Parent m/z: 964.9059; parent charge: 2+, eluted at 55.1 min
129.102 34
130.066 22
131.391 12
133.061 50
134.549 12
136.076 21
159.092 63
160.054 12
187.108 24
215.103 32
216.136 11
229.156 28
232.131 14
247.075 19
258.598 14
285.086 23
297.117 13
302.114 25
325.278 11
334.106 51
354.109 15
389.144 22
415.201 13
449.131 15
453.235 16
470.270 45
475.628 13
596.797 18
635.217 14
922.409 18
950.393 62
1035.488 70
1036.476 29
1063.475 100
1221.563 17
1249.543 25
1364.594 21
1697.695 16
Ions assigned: 133.061 = y1, 232.131 = y2, 950.393 = b8, 1063.475 = b9, 1249.543 = b10, 1364.594 = b11, 1697.695 = b14, 215.103 = y2-NH3, 1035.488 = a9, 1221.563 = a10, 334.106 = internal DSM, 389.144 = internal WDS, 449.131 = internal DSMD, 136.076 = Y immonium, 159.092 = W immonium
Top hit: DNTDRNYAIWDSMDVN
Confidence: high, 90%
Modifications: none; Calculated monoisotopic mass: 1927.8007 Da; Error: -1.8 ppm; Matched intensity: 57%; Backbone bonds with an ion: 6 of 15; Residues the ladder does not order: D1-A8, S12-D14

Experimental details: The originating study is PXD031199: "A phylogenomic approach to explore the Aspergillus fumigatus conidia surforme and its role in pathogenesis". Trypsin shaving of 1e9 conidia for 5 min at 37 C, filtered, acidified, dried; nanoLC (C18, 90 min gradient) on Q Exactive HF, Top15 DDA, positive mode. Experimental condition: material: conidial surface peptides (trypsin shaving); medium: potato dextrose agar. Protein digestion was performed with trypsin. The peptides were measured on Q Exactive HF.